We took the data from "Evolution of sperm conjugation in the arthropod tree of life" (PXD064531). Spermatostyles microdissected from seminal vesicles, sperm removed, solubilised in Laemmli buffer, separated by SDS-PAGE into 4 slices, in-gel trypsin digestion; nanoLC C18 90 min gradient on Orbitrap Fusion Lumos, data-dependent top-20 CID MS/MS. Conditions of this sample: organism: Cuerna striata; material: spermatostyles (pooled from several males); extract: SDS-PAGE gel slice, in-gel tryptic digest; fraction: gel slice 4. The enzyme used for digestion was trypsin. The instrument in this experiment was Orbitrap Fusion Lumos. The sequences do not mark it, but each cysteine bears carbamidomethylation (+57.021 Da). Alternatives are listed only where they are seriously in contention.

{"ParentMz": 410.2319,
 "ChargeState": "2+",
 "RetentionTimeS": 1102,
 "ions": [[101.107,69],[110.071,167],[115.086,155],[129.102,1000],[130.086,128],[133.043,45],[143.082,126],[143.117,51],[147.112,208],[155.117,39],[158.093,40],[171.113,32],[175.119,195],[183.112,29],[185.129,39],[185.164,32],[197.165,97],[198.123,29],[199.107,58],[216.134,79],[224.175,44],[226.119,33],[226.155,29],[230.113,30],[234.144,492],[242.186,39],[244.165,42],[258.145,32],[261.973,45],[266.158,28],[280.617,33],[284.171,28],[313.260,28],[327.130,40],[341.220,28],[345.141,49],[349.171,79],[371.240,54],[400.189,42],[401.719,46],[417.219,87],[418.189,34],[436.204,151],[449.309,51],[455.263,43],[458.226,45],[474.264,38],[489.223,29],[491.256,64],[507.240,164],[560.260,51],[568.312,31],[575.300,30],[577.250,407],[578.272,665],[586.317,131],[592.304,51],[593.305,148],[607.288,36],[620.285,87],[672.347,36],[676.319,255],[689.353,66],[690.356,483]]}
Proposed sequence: KLAASDSK
Assignment confidence: 99%
Mods: none | Precursor error: -0.7 ppm | Share of listed intensity explained: 49% | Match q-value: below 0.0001 | From protein: arginine kinase (g.35283, A0A1B6EIN3) | Residues the ladder does not order: K1-L2
Peak annotations: y1 147.11, y2 234.14, y3 349.17, y4 436.20, y5 507.24, y6 578.27, b2 242.19, b6 586.32, y1-H2O 129.10, y1-NH3 130.09, y2-H2O 216.13, y4-H2O 418.19, b2-H2O 224.18, b6-H2O 568.31, a1 101.11, prec-NH3(2+) 401.72, int AAS 230.11, int AASD 345.14